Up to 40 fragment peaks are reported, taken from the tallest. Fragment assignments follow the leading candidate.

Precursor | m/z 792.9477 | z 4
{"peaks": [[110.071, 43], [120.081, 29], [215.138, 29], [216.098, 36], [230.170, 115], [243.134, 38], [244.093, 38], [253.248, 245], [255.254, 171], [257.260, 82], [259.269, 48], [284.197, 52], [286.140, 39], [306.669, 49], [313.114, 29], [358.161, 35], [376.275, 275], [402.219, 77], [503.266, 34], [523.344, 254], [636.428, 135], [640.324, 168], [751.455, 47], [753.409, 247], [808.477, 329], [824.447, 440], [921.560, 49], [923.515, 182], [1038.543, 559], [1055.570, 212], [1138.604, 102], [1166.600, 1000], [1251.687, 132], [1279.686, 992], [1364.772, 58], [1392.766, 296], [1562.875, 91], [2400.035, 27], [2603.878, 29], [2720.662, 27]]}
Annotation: 110.071 imm(H), 120.081 imm(F), 215.138 int. LE-CO, 216.098 int. SQ, 230.170 tag ion, 243.134 int. LE, 244.093 int. DQ, 284.197 int. LAV, 286.140 int. AVD, 358.161 int. LED, 376.275 y1, 402.219 b2, 503.266 b3, 523.344 y2, 636.428 y3, 640.324 b4, 751.455 y4, 753.409 b5, 808.477 y5, 824.447 b6, 921.560 y6, 923.515 b7, 1038.543 b8, 1138.604 a9, 1166.600 b9, 1251.687 y9, 1279.686 b10, 1364.772 a11, 1392.766 b11, 1562.875 b13
Candidate: [TMT6plex]-GDTHLAVDQLILGILEDSQIGDLFK[TMT6plex] [very strong]
Mods: a TMT 6/10/11-plex tag on the N-terminus and a TMT 6/10/11-plex tag on K25; Monoisotopic mass: 3167.7484 Da; Precursor mass error: +4.2 ppm; Share of listed intensity explained: 87%; Bond coverage: 18 of 24; Measured neutral mass: 3167.762 Da; Order not shown by the fragments: G1-D2, L12-G13, I14-E16, D17-Q19

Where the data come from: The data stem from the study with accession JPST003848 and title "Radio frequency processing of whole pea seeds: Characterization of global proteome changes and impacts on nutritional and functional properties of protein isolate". Sample from Lathyrus oleraceus subsp. oleraceus. Sample details: material: seed protein isolate. Proteins were subjected to digestion with trypsin. The mass spectrometer was Q Exactive.